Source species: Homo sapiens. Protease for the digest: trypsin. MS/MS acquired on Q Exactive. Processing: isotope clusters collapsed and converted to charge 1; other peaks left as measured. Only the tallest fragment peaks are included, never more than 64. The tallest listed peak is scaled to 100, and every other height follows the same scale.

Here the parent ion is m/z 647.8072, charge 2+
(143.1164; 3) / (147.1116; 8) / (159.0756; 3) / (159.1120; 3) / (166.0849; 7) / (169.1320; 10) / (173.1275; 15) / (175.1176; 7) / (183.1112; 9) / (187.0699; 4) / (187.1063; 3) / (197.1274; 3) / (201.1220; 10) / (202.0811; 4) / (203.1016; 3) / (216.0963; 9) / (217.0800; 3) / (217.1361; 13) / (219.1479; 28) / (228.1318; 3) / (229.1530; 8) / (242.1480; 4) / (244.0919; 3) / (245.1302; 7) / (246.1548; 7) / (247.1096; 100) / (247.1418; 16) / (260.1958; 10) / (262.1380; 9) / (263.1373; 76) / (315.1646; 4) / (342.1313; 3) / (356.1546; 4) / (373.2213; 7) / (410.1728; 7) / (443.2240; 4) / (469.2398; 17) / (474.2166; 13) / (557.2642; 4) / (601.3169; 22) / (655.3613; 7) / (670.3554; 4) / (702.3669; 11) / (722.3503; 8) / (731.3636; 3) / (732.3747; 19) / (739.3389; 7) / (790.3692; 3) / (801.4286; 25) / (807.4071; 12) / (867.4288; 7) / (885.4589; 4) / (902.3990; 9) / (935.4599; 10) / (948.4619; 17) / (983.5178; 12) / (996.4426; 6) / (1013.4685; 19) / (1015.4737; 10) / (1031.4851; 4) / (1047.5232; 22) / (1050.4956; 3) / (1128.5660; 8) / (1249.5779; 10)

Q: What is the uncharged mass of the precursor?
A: Take the m/z, subtract 1.00728, multiply what remains by 2, and you get 1293.600 Da.

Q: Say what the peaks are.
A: 247.11 y2, 410.17 y3, 867.43 b8-H2O, 315.16 b3, 202.08 b2, 1031.49 b9-NH3, 443.22 b4, 670.36 b6, 557.26 b5

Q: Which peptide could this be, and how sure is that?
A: {"NSLQNLSQYPM": "99%"}

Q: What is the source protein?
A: Protein ITPRID2 (ITPRID2, P28290), residues 922 to 932.

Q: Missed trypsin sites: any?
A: No missed sites.

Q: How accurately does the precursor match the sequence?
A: The calculated value is m/z 647.8084, and the resulting error is -1.9 ppm.